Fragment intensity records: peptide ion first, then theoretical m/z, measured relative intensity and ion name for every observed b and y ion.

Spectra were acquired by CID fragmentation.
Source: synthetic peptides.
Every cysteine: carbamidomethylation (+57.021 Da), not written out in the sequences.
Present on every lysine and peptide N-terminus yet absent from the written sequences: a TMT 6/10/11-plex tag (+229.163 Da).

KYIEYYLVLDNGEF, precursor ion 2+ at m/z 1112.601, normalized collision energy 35
466.193 = 2 [y4]; 581.220 = 1 [y5]
587.428 = 5 [b1]; 694.304 = 7 [y6]
716.418 = 100 [b7++]; 750.491 = 5 [b2]
765.952 = 62 [b8++]; 793.373 = 3 [y7]
822.494 = 26 [b9++]; 863.576 = 9 [b3]
880.008 = 92 [b10++]; 906.457 = 2 [y8]
937.029 = 13 [b11++]; 965.540 = 12 [b12++]
992.618 = 18 [b4]; 1030.061 = 31 [b13++]
1069.520 = 2 [y9]; 1155.681 = 16 [b5]
1232.583 = 1 [y10]; 1318.745 = 24 [b6]
1431.829 = 32 [b7]; 1530.897 = 45 [b8]
1643.981 = 10 [b9]; 1759.008 = 5 [b10]

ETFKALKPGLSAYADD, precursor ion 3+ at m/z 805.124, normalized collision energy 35
483.172 = 5 [y4]; 518.316 = 9 [b5++]
554.209 = 5 [y5]; 574.858 = 9 [b6++]
607.329 = 2 [b3]; 689.874 = 29 [y11++]
753.487 = 100 [b7++]; 830.524 = 4 [b9++]
887.066 = 5 [b10++]; 904.022 = 4 [y13++]
908.400 = 27 [y9]; 930.582 = 5 [b11++]
966.100 = 9 [b12++]; 977.556 = 4 [y14++]
1028.080 = 5 [y15++]; 1035.624 = 4 [b5]
1047.632 = 9 [b13++]; 1083.151 = 5 [b14++]
1148.708 = 4 [b6]; 1265.657 = 2 [y10]
1449.779 = 2 [y12]

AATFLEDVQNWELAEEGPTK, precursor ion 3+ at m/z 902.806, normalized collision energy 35
301.207 = 3 [b1]; 316.202 = 4 [y4++]
372.244 = 2 [b2]; 376.276 = 40 [y1]
473.292 = 4 [b3]; 477.323 = 3 [y2]
537.306 = 2 [y8++]; 574.376 = 77 [y3]
601.827 = 4 [y9++]; 620.361 = 6 [b4]
631.398 = 100 [y4]; 694.867 = 5 [y10++]
733.445 = 12 [b5]; 751.888 = 38 [y11++]
760.440 = 34 [y5]; 815.917 = 8 [y12++]
862.487 = 23 [b6]; 865.452 = 18 [y13++]
889.483 = 23 [y6]; 960.520 = 22 [y7]
977.514 = 7 [b7]; 987.486 = 1 [y15++]
1044.028 = 2 [y16++]; 1073.604 = 7 [y8]
1076.583 = 32 [b8]; 1117.562 = 1 [y17++]
1202.647 = 5 [y9]; 1203.605 = 5 [y19++]
1204.641 = 20 [b9]; 1318.684 = 13 [b10]
1388.726 = 6 [y10]; 1504.763 = 13 [b11]
1630.827 = 3 [y12]; 1633.806 = 6 [b12]
1746.890 = 5 [b13]; 1817.927 = 4 [b14]

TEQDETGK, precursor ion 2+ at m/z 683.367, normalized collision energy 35
331.218 = 11 [b1]; 376.276 = 17 [y1]
433.297 = 27 [y2]; 460.260 = 31 [b2]
518.261 = 5 [y7++]; 534.345 = 32 [y3]
588.319 = 23 [b3]; 663.387 = 87 [y4]
703.346 = 100 [b4]; 778.414 = 10 [y5]
832.389 = 24 [b5]; 906.473 = 23 [y6]
933.436 = 8 [b6]; 990.458 = 6 [b7]
1035.516 = 16 [y7]

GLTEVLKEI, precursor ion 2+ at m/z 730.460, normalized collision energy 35
287.192 = 7 [b1]; 400.276 = 12 [b2]
501.323 = 7 [b3]; 600.392 = 67 [b7++]
618.402 = 22 [y3]; 630.366 = 41 [b4]
664.913 = 100 [b8++]; 830.555 = 19 [y5]
842.518 = 16 [b6]; 959.597 = 12 [y6]
1060.645 = 20 [y7]; 1173.729 = 5 [y8]

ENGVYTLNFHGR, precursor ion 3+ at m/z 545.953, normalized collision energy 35
175.119 = 4 [y1]; 185.103 = 2 [y3++]
232.140 = 8 [y2]; 258.638 = 3 [y4++]
359.213 = 3 [b1]; 369.199 = 24 [y3]
372.201 = 11 [y6++]; 422.725 = 17 [y7++]
473.256 = 2 [b2]; 504.257 = 34 [y8++]
516.268 = 28 [y4]; 530.277 = 27 [b3]
629.346 = 77 [b4]; 630.311 = 100 [y5]
702.859 = 13 [b10++]; 731.370 = 4 [b11++]
743.395 = 25 [y6]; 792.409 = 27 [b5]
844.442 = 19 [y7]; 893.457 = 20 [b6]
1006.541 = 6 [b7]; 1007.506 = 11 [y8]
1120.584 = 2 [b8]; 1267.652 = 2 [b9]

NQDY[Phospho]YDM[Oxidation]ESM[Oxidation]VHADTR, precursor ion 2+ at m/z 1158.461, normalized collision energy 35
344.213 = 2 [b1]; 391.194 = 1 [y3]
462.231 = 5 [y4]; 472.272 = 4 [b2]
587.299 = 39 [b3]; 599.290 = 11 [y5]
698.358 = 5 [y6]; 830.328 = 5 [b4]
845.393 = 4 [y7]; 932.425 = 18 [y8]
993.392 = 9 [b5]; 1061.468 = 7 [y9]
1071.405 = 3 [b15++]; 1108.419 = 100 [b6]
1208.503 = 37 [y10]; 1255.454 = 2 [b7]
1323.530 = 3 [y11]; 1384.497 = 7 [b8]
1471.529 = 2 [b9]; 1486.594 = 5 [y12]
1618.564 = 3 [b10]; 1717.632 = 6 [b11]
1729.623 = 10 [y13]; 1844.650 = 1 [y14]
1854.691 = 7 [b12]; 1925.728 = 4 [b13]

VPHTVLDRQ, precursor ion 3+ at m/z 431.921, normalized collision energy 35
282.179 = 55 [b3++]; 303.178 = 19 [y2]
329.239 = 18 [b1]; 332.703 = 93 [b4++]
366.206 = 11 [y6++]; 382.237 = 26 [b5++]
418.204 = 15 [y3]; 438.779 = 4 [b6++]
483.262 = 2 [y8++]; 496.292 = 15 [b7++]
531.289 = 100 [y4]; 563.350 = 32 [b3]
574.343 = 7 [b8++]; 630.357 = 52 [y5]
731.405 = 36 [y6]